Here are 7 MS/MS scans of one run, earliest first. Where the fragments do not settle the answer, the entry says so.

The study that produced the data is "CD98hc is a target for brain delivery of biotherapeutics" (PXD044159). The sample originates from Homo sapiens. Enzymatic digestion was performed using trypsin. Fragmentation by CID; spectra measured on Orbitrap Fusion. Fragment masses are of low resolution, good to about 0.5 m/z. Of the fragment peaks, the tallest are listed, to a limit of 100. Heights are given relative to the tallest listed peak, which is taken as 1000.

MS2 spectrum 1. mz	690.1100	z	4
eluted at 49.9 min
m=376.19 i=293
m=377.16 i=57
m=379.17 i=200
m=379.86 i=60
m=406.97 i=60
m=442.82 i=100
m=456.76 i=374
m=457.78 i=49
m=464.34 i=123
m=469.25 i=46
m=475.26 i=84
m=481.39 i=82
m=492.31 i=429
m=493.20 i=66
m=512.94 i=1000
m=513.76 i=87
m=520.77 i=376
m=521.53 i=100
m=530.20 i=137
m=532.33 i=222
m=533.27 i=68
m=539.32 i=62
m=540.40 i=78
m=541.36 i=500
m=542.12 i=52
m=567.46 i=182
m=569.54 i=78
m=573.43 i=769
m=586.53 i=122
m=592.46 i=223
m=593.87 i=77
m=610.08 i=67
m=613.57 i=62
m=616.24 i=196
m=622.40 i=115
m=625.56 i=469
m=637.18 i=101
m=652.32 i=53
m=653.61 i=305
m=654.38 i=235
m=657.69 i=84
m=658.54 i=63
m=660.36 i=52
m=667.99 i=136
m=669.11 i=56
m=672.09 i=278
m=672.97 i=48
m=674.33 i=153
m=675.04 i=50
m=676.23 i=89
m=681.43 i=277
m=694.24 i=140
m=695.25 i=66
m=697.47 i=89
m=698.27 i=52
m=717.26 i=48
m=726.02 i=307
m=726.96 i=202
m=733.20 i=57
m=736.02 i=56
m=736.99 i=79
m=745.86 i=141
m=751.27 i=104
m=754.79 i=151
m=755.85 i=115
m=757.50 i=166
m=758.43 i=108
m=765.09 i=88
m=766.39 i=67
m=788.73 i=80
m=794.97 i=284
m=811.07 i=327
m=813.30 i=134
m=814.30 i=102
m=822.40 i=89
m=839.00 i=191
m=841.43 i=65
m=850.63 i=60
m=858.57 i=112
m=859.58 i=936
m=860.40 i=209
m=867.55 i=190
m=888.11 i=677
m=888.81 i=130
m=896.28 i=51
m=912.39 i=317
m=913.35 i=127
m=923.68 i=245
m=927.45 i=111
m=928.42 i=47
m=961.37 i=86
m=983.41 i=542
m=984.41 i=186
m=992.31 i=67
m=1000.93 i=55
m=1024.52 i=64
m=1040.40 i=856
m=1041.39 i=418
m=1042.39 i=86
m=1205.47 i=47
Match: (+229.16)-GEGGP(+15.99)P(+15.99)GVAGPP(+15.99)GGSGPAGPP(+15.99)GPQGVK(+229.16) (75%)
Peak assignments:
376.19: y1
475.26: y2
532.33: y3
660.36: y4
757.50: y5
927.45: y7
464.34: y7^2+
1024.52: y8
512.94: y8^2+
541.36: y9^2+
697.47: y13^2+
726.02: y14^2+
811.07: y16^2+
859.58: y17^2+
888.11: y18^2+
923.68: y19^2+
530.20: b4
813.30: b7
912.39: b8
983.41: b9
839.00: b18^2+
867.55: b19^2+
1000.93: b22^2+
754.79: b16^2+ or y15^2+
1040.40: b10 or b23-H2O^2+
377.16: y1 iso1
533.27: y3 iso1
913.35: b8 iso1
928.42: y7 iso1
984.41: b9 iso1

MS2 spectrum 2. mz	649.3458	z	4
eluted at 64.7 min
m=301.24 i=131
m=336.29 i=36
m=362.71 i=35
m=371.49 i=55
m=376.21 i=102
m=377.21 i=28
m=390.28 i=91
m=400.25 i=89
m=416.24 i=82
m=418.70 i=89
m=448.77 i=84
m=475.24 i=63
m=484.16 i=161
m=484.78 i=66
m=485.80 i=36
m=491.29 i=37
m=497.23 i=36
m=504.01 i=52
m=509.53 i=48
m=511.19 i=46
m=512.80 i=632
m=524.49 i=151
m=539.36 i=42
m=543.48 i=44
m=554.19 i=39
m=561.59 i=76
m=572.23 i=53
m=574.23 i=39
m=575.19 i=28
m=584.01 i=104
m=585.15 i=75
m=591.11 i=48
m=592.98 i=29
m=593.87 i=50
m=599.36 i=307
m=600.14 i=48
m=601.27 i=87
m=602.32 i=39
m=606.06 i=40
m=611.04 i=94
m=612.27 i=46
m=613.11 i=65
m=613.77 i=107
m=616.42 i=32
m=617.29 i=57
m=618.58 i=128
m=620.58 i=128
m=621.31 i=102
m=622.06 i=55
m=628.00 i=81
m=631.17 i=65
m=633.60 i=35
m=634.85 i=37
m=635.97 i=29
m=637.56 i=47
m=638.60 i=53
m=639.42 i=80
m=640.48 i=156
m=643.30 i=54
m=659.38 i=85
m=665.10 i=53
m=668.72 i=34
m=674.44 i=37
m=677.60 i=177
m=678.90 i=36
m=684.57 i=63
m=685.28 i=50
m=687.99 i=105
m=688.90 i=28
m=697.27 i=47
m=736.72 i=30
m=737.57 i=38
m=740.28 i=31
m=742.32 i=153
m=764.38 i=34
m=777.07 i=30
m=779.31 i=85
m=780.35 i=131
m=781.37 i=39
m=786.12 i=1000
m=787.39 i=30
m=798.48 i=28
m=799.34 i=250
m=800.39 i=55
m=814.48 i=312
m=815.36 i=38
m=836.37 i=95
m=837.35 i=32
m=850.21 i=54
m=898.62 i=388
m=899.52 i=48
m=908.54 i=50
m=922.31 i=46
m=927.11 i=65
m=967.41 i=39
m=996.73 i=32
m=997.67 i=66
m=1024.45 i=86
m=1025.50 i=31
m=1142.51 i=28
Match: (+229.16)-GETGPAGPAGPVGPVGARGPAGPQ(+0.98)GPR (70%)
Peak assignments:
780.35: y8
611.04: y13^2+
659.38: y14^2+
786.12: y17^2+
524.49: y17^3+
814.48: y18^2+
898.62: y20^2+
599.36: y20^3+
618.58: y21^3+
416.24: b2
574.23: b4
742.32: b6
799.34: b7
967.41: b9
1024.45: b10
512.80: b10^2+
687.99: y15^2+ or b14^2+
800.39: b7 iso1
1025.50: b10 iso1

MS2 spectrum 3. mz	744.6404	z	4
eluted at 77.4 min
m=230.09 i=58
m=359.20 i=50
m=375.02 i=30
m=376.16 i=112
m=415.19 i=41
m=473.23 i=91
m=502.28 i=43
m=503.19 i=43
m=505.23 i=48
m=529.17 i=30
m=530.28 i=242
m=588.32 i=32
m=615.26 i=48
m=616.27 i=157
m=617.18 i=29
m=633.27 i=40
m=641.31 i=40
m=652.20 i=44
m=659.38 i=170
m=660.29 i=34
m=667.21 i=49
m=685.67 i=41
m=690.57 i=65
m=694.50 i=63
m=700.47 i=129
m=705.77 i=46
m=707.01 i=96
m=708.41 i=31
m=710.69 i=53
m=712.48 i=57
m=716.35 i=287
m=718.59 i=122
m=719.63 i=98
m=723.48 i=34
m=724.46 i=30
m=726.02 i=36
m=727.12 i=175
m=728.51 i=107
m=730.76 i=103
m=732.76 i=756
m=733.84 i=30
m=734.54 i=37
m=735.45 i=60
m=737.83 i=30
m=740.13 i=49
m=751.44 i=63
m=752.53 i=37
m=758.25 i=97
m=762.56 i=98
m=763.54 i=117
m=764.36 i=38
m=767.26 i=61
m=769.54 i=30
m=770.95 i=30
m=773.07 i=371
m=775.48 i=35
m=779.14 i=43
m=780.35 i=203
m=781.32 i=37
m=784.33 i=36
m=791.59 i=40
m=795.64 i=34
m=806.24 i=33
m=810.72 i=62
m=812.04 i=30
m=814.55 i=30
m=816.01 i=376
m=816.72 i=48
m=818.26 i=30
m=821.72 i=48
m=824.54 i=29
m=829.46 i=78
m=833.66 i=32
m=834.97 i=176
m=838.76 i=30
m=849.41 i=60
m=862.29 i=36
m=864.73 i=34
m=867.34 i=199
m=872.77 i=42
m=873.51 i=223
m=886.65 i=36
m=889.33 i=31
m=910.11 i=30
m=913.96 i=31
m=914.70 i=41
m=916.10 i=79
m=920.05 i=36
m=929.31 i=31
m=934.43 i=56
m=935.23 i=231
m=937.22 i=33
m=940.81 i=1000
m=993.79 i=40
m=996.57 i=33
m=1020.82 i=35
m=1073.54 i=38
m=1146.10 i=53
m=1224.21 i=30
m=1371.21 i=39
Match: none found

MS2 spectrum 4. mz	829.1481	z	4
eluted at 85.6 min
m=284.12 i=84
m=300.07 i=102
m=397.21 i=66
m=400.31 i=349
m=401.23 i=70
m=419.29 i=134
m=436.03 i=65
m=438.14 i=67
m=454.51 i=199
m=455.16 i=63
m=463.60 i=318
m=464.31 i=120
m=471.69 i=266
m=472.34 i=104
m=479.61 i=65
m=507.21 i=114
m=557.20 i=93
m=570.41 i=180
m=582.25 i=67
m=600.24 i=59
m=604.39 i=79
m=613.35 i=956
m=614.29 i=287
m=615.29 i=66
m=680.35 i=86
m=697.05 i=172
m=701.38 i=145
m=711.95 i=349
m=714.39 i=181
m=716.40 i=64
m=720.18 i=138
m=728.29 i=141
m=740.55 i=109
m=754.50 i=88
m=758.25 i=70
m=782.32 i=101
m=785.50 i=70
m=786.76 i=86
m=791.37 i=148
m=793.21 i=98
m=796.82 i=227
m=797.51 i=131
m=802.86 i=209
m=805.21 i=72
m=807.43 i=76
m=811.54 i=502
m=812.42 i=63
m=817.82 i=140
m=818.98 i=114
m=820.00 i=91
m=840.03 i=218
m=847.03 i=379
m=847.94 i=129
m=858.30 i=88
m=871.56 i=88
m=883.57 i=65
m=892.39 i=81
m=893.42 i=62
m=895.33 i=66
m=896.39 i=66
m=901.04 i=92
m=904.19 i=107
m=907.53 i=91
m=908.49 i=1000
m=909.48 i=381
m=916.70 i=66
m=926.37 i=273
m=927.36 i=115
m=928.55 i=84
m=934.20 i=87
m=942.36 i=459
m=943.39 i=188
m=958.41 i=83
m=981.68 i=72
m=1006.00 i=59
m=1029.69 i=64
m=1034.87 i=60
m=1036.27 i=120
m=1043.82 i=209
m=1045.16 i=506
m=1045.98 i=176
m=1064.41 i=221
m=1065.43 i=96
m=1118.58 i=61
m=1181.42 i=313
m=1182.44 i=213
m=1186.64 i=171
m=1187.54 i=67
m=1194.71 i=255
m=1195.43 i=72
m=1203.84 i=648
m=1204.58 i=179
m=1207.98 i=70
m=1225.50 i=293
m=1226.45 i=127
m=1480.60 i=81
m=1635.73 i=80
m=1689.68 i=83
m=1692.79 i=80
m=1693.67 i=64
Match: (+229.16)-GLP(+15.99)GPP(+15.99)GAP(+15.99)GPQGFQGPP(+15.99)GEP(+15.99)GEPGASGPMGPR (40%)
Peak assignments:
557.20: y5
614.29: y6
701.38: y7
926.37: y10
463.60: y10^2+
1225.50: y13
613.35: y13^2+
811.54: y17^2+
840.03: y18^2+
904.19: y19^2+
1006.00: y21^2+
1118.58: y23^2+
1203.84: y25^2+
400.31: b2
570.41: b4
908.49: b8
1635.73: b15
1692.79: b16
847.03: b16^2+
1045.16: b20^2+
1194.71: b23^2+ or y25-H2O^2+
401.23: b2 iso1
615.29: y6 iso1
909.48: b8 iso1
927.36: y10 iso1
1226.45: y13 iso1
1693.67: b16 iso1

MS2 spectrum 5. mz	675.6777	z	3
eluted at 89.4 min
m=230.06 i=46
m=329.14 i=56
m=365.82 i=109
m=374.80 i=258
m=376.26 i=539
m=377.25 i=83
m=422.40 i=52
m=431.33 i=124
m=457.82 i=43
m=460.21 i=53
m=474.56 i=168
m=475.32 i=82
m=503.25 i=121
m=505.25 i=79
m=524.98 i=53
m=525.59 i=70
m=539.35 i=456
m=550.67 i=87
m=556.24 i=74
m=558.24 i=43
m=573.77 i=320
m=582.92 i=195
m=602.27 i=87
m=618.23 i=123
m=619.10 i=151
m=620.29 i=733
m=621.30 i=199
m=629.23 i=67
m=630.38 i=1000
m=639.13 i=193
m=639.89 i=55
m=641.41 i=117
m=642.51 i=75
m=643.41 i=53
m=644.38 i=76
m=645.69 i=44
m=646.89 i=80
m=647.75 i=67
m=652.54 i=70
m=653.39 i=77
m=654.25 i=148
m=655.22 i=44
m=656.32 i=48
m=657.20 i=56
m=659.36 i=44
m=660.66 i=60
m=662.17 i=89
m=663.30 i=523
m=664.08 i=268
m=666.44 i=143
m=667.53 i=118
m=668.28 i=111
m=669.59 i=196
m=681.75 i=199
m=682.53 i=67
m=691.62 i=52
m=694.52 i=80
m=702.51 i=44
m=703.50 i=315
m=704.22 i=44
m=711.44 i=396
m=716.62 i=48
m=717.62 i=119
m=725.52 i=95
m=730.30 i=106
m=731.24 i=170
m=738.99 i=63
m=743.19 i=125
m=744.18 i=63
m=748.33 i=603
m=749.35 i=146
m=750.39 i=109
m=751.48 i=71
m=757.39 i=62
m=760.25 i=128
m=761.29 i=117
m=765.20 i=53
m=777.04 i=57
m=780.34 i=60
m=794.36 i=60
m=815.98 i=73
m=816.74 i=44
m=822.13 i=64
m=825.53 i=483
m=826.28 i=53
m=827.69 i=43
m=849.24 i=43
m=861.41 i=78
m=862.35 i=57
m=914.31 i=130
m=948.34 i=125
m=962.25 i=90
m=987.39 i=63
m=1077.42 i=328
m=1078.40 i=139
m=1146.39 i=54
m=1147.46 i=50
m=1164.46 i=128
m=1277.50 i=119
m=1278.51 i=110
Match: (+229.16)-C(+57.02)IC(+57.02)PPGYSLQN(+0.98)EK(+229.16) (85%); else (+229.16)-C(+57.02)IC(+57.02)PPGYSLQ(+0.98)NEK(+229.16) (10%)
Too few site-determining ions to place the modification firmly.
Molecular formula: C82[13C]8H143N19[15N]2O27S2
Peak assignments for the first candidate:
376.26: y1
505.25: y2
620.29: y3
748.33: y4
374.80: y4^2+
861.41: y5
431.33: y5^2+
948.34: y6
556.24: y7^2+
681.75: y10^2+
503.25: b2
663.30: b3
760.25: b4
914.31: b6
457.82: b6^2+
1077.42: b7
539.35: b7^2+
1164.46: b8
582.92: b8^2+
1277.50: b9
639.13: b9^2+
703.50: b10^2+
825.53: b12^2+
602.27: y3-H2O
730.30: y4-H2O
573.77: b8-H2O^2+
630.38: b9-H2O^2+
694.52: b10-H2O^2+
669.59: precursor-H2O^3+
377.25: y1 iso1
621.30: y3 iso1
749.35: y4 iso1
1078.40: b7 iso1
1278.51: b9 iso1

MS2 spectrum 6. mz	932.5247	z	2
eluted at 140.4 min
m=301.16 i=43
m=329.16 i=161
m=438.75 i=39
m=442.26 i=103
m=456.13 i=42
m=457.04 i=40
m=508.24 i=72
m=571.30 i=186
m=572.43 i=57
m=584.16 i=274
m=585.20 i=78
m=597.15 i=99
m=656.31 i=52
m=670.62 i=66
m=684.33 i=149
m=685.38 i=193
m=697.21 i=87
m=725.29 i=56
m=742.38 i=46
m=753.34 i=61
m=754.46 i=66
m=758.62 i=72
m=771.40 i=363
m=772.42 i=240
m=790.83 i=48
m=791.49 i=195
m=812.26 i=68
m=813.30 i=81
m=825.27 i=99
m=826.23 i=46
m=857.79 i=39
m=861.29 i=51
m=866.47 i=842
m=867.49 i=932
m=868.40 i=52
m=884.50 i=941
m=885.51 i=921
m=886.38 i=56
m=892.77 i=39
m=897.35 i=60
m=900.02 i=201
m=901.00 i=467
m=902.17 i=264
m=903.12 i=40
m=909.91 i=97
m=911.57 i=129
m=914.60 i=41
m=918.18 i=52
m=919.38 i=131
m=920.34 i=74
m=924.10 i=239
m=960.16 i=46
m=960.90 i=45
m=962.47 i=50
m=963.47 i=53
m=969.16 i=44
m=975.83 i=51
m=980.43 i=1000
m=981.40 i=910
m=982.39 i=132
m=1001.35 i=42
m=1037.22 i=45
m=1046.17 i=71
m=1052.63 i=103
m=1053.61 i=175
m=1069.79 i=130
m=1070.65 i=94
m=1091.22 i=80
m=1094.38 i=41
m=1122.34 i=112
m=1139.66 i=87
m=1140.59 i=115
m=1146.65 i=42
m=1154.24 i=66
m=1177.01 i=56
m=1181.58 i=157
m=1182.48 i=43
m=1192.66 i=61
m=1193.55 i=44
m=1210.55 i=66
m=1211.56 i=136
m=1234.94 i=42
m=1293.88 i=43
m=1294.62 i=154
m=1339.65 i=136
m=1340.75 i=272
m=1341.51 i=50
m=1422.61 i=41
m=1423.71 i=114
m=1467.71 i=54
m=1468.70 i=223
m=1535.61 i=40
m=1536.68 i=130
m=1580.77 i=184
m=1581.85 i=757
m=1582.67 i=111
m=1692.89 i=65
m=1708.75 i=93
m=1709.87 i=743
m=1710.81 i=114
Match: (+229.16)-VLELSIPASAEQIQH (99%)
Molecular formula: C80[13C]4H139N20[15N]O26
Peptide ends: one end was not made by the enzyme
Peak assignments:
725.29: y6
812.26: y7
980.43: y9
1422.61: y13
329.16: b1
442.26: b2
571.30: b3
684.33: b4
771.40: b5
884.50: b6
1052.63: b8
1139.66: b9
1210.55: b10
1339.65: b11
1467.71: b12
1580.77: b13
508.24: y4-NH3
962.47: y9-H2O
753.34: b5-H2O
866.47: b6-H2O
1192.66: b10-H2O
301.16: a1
656.31: a4
572.43: b3 iso1
1193.55: b10-H2O iso1

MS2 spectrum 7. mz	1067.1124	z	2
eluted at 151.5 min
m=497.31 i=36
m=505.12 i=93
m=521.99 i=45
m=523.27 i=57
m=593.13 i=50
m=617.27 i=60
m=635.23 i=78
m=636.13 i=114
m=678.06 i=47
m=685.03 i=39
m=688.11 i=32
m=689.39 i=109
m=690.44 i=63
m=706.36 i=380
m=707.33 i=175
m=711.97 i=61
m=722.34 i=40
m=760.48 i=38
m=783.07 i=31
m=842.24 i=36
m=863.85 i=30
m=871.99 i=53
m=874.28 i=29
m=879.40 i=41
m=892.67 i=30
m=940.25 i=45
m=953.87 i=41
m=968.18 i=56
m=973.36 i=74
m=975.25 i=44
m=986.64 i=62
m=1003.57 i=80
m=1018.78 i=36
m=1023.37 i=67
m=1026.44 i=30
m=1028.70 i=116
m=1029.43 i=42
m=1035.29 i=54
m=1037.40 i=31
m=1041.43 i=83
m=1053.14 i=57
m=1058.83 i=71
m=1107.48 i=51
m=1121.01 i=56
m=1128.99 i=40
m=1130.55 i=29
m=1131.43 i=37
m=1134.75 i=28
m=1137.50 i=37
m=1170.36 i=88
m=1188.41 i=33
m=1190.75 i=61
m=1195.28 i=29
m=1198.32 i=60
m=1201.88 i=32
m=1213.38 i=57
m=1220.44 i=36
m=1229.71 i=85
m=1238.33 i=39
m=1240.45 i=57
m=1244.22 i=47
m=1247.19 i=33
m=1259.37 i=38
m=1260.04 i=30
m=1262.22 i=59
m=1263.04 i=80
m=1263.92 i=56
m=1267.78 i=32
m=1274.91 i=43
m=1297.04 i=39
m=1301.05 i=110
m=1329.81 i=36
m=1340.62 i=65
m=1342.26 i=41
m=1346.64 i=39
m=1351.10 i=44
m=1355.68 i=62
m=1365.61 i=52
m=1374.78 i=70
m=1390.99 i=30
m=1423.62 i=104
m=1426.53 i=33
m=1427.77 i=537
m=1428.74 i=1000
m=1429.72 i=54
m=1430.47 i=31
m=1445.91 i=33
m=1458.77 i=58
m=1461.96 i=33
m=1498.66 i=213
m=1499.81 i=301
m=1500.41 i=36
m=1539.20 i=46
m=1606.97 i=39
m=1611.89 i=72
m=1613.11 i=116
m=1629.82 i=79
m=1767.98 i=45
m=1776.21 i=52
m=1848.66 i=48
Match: GHVDILAPTVQELAALEK(+229.16) (99%)
Molecular formula: C93[13C]4H162N23[15N]O29
Peak assignments:
505.12: y2
689.39: y4
760.48: y5
1130.55: y8
1229.71: y9
1427.77: y11
635.23: b6
706.36: b7
1003.57: b10
617.27: b6-H2O
1355.68: b13-H2O
1498.66: b15-NH3 or y12
690.44: y4 iso1
707.33: b7 iso1